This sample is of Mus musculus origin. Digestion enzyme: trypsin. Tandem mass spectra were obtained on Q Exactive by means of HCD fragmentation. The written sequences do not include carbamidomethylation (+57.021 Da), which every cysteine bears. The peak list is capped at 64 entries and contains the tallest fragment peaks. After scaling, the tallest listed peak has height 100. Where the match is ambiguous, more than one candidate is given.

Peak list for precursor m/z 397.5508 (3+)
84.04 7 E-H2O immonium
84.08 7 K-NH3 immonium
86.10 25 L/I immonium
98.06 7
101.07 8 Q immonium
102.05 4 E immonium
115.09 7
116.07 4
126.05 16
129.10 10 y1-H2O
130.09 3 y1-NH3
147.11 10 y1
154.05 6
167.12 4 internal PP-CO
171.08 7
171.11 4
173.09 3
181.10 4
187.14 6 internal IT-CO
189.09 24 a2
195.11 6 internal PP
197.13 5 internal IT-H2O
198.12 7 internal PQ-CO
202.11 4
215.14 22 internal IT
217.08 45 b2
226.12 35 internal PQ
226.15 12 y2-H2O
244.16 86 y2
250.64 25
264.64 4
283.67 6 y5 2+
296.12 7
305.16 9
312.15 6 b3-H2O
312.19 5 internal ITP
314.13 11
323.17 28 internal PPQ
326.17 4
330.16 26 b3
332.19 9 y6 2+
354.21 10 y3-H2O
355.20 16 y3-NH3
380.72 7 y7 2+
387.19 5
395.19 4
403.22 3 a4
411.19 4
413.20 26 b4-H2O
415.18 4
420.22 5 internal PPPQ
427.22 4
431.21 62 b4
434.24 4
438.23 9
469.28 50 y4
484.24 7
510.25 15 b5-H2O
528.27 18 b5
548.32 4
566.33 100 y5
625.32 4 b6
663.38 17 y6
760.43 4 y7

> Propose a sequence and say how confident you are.
SEITPPPPQPK
ID confidence: 0.99

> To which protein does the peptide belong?
Lipoamide acyltransferase component of branched-chain alpha-keto acid dehydrogenase complex, mitochondrial (Dbt, P53395), residues 223 to 233.

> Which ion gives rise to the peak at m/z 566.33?
The peak at m/z 566.33 belongs to y5, i.e. the last 5 residues (PPQPK), charge 1+.

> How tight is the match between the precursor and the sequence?
m/z calculated: 397.5520. Resulting error: -3.1 ppm.

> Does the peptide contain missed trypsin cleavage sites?
Missed cleavages: none.